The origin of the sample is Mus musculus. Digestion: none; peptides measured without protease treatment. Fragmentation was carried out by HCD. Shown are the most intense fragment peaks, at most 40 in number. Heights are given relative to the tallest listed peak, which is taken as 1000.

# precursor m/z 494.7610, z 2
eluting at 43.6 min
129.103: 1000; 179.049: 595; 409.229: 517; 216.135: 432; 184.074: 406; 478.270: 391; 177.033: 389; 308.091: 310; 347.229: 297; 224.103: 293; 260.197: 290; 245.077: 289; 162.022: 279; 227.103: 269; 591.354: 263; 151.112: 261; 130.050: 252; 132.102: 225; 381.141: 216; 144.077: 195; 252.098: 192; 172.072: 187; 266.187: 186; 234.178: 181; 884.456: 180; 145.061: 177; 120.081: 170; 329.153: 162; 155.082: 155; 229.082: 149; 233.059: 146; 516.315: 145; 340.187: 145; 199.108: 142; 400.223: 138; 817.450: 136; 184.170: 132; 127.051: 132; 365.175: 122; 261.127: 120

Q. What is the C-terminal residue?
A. L/I, that is, leucine or isoleucine.

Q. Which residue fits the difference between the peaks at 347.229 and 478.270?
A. The spacing of 131.041 matches methionine (M), whose residue mass is 131.040.

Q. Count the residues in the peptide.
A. Peptide length = 9 residues.

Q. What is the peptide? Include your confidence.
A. NGPEIMSKL [99%]

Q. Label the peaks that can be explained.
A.
ion	m/z
y_7^2	409.229
y_4	478.270
y_3	347.229
y_2	260.197
y_5	591.354
y_1	132.102
b_4-NH3	381.141
a_2	144.077
b_3-NH3	252.098
b_2	172.072
internal-PEI	340.187
y_7-H2O^2	400.223
y_7	817.450

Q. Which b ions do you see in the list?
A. b2.